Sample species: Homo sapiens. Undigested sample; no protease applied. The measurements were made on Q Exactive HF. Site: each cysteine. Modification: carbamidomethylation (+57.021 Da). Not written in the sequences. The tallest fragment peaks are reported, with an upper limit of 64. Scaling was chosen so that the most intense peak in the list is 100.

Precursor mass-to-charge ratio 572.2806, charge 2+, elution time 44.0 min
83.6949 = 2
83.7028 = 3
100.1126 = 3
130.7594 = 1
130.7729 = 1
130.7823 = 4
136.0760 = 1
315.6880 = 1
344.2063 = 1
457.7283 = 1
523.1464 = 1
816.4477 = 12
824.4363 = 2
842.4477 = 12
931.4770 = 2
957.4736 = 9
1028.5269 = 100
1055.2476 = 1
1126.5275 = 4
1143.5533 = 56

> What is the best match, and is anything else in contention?
DPDEVARRW - very high

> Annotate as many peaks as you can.
344.21 (y5^2+); 457.73 (y7-NH3^2+); 816.45 (y6); 931.48 (y7); 1028.53 (y8); 1143.55 (p)

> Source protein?
Friend leukemia integration 1 transcription factor (FLI1, Q01543), residues 313 to 321; number of other genes with the same peptide: 4.

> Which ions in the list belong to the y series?
y5, y6, y7 and y8.